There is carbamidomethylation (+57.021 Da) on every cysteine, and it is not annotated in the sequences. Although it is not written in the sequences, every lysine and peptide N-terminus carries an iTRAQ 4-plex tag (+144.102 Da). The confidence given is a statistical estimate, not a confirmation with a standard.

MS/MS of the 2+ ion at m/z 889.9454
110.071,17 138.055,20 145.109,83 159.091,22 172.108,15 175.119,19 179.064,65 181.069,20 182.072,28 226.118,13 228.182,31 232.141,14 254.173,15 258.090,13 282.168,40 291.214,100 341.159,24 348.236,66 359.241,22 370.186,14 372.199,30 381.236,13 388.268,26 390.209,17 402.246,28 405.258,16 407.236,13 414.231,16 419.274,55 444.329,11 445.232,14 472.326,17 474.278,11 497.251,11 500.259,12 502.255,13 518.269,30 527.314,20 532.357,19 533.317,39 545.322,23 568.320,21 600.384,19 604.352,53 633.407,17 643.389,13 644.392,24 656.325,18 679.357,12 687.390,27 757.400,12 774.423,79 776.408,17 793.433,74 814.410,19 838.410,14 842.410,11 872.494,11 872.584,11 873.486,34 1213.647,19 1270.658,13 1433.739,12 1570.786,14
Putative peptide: HYGPGWVSM[Oxidation]ANAGK
Estimated confidence: secure
Chemical formula: C74[13C]6H119N21[15N]2O21S
Theoretical neutral mass: 1777.8814 Da
Error: -2.9 ppm
Bonds covered: 11 of 13
Taxon: Mus musculus
Labelled peaks: 291.21 y1 | 145.11 whole tag | 774.42 y7-CH4SO | 348.24 y2 | 419.27 y3 | 604.35 y5 | 282.17 b1 | 533.32 y4 | 873.49 y8-CH4SO | 402.25 y3-NH3 | 687.39 y6-CH4SO | 341.16 int(PGW) | 159.09 immonium W | 1213.65 y11-CH4SO | 814.41 a6 | 656.33 b5 | 110.07 immonium H | 254.17 a1 | 445.23 b2 | 838.41 y7 | 502.26 b3 | 1270.66 y12-CH4SO | 842.41 b6

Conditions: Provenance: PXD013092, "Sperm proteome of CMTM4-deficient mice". Sample organism: Mus musculus. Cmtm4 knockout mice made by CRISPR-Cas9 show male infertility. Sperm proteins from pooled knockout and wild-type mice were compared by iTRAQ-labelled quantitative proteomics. Recorded for this sample: material: sperm; itraq mix: Cmtm4 knockout and wild type. Protease for the digest: trypsin. Instrument: Q Exactive.